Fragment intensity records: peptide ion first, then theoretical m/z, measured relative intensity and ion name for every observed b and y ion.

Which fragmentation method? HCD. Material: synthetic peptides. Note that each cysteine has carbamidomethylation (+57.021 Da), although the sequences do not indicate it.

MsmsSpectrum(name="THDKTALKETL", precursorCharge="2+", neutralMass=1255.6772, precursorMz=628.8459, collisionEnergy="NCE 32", mz=[132.102, 233.150, 239.114, 354.141, 482.236, 490.287, 512.775, 563.299, 767.405, 1018.578], intensity=[389, 458, 999, 336, 317, 344, 830, 760, 490, 479], annotation=["y1", "y2", "b2", "b3", "b4", "y4", "b9++", "b10++", "b7", "y9"])

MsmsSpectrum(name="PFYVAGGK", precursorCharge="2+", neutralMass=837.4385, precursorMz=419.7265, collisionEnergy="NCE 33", mz=[147.113, 204.134, 216.134, 245.128, 261.156, 332.193, 408.192, 431.261, 594.325, 741.393], intensity=[313, 221, 42, 477, 592, 999, 144, 440, 940, 802], annotation=["y1", "y2", "y5++", "b2", "y3", "y4", "b3", "y5", "y6", "y7"])

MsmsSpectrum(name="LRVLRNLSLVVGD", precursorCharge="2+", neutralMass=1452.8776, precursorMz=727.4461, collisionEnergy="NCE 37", mz=[134.045, 191.066, 270.192, 290.135, 369.261, 376.748, 389.203, 433.290, 476.806, 482.345, 533.348, 582.882, 632.417, 638.446, 660.927, 670.904, 752.489, 952.605, 972.547, 1065.689, 1085.631, 1164.758, 1184.700], intensity=[69, 177, 155, 181, 46, 157, 13, 49, 414, 39, 696, 999, 347, 44, 230, 58, 14, 26, 21, 72, 64, 61, 165], annotation=["y1", "y2", "b2", "y3", "b3", "b6++", "y4", "b7++", "b8++", "b4", "b9++", "b10++", "b11++", "b5", "b12++", "y12++", "b6", "b8", "y9", "b9", "y10", "b10", "y11"])

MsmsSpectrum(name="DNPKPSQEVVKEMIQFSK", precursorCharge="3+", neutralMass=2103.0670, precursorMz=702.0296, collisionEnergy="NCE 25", mz=[147.113, 230.077, 234.145, 381.213, 448.709, 498.243, 505.771, 509.272, 604.839, 676.346, 753.396, 825.432, 862.438, 882.439, 889.479, 896.411, 938.006, 979.488, 995.479, 1010.534, 1094.548, 1109.602], intensity=[179, 149, 88, 89, 72, 64, 85, 46, 61, 100, 104, 999, 84, 160, 88, 158, 297, 93, 97, 154, 68, 52], annotation=["y1", "b2", "y2", "y3", "b8++", "b9++", "y8++", "y4", "y10++", "b12++", "y6", "y14++", "b15++", "y7", "y15++", "b8", "y16++", "b17++", "b9", "y8", "b10", "y9"])